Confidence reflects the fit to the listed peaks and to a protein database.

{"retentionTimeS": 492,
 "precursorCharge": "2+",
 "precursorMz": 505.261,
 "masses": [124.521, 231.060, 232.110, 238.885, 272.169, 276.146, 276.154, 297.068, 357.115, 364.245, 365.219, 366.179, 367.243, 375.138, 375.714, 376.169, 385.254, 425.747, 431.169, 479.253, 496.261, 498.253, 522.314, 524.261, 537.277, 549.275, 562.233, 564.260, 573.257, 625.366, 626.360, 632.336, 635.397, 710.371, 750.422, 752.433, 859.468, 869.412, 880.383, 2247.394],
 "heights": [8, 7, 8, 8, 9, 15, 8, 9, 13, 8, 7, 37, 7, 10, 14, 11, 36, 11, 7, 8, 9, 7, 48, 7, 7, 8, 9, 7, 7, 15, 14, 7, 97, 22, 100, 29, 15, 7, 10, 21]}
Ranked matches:
* QMDLHLPR - about even
* QDMLHLPR - less likely
Two adjacent residues could be the other way round.
Neutral mass: 1008.507 Da
Peaks accounted for for the leading candidate: a2 232.110; y2 272.169; b3-H2O 357.115; y3-H2O 367.243; b3 375.138; y6²⁺ 375.714; y3 385.254; prec-H2O²⁺ 496.261; y4 522.314; y5 635.397; y6 750.422

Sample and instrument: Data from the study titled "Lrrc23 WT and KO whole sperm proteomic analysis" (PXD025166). organism=Mus musculus. Recorded for this sample: material: sperm; genotype: Lrrc23 knockout; extract: urea lysate, trypsin digest. Proteins were digested with trypsin. Data acquired on timsTOF Pro.